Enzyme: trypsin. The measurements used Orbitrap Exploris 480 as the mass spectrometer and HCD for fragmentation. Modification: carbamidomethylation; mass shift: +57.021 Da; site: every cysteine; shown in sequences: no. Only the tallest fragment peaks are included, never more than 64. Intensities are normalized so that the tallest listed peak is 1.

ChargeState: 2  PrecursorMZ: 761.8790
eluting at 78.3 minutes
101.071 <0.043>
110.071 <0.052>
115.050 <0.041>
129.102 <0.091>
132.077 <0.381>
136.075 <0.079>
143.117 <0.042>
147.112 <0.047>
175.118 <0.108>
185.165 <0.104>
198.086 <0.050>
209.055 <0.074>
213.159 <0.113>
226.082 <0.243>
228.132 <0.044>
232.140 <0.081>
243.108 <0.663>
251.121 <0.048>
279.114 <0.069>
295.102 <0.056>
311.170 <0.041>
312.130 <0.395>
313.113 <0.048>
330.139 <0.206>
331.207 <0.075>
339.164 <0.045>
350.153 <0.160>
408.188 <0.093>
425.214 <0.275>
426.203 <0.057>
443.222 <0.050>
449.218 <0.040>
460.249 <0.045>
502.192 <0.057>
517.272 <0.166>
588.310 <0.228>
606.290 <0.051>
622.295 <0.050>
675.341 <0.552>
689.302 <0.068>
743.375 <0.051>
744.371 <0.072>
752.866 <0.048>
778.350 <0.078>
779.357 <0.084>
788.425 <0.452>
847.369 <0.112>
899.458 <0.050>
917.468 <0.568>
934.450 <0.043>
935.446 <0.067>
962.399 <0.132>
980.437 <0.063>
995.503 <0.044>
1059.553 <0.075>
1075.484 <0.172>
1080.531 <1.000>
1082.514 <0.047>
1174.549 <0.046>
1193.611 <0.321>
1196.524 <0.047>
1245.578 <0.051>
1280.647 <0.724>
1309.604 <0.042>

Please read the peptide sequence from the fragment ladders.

The neutral mass of the precursor (m/z 761.8790, 2+) is 1521.743 Da.

y series, C-terminal end first, starting from the mass of water plus a proton (19.018):
y1 175.118: +156.100 = R
y2 232.140: +57.022 = G
y3 331.207: +99.067 = V
y4 460.249: +129.042 = E
y5 517.272: +57.023 = G
y6 588.310: +71.038 = A
y7 675.341: +87.031 = S
y8 788.425: +113.084 = L/I
y9 917.468: +129.043 = E
y10 1080.531: +163.063 = Y
y11 1193.611: +113.080 = L/I
y12 1280.647: +87.036 = S
The gap from the last y ion to the whole peptide (MH+) is 242.10, which corresponds to a gap that fits N + Q (order open)

b ladder from the N-terminus, baseline proton = 1.007:
b2 243.108: +242.101 = a gap that fits N + Q (order open)
b3 330.139: +87.031 = S
b4 443.222: +113.083 = L/I
b5 606.290: +163.068 = Y
b? 935.446: +329.156 = a gap, left open

Sequence with mass gaps: {242.101}SLYELSAGEVGR. Each L may be isoleucine.

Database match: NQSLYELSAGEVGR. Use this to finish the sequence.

242.101 Da is NQ, whose residues add up to 242.102.
Peptide mass: 1521.742 Da (calculated).

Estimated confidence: 0.99
Identified fragments:
175.118 y1
232.140 y2
331.207 y3
460.249 y4
517.272 y5
588.310 y6
675.341 y7
788.425 y8
917.468 y9
1080.531 y10
1193.611 y11
1280.647 y12
243.108 b2
330.139 b3
443.222 b4
606.290 b5
935.446 b8
899.458 y9-H2O
226.082 b2-NH3
312.130 b3-H2O
313.113 b3-NH3
425.214 b4-H2O
426.203 b4-NH3
1174.549 b11-H2O
752.866 precursor-H2O(2+)
101.071 immonium Q
136.075 immonium Y
Probably mixed in: FMAVIDGTPECQR (2+), giving b2 279.114, b3 350.153, b4 449.218, y5 689.302, y7 847.369, y8 962.399, y9 1075.484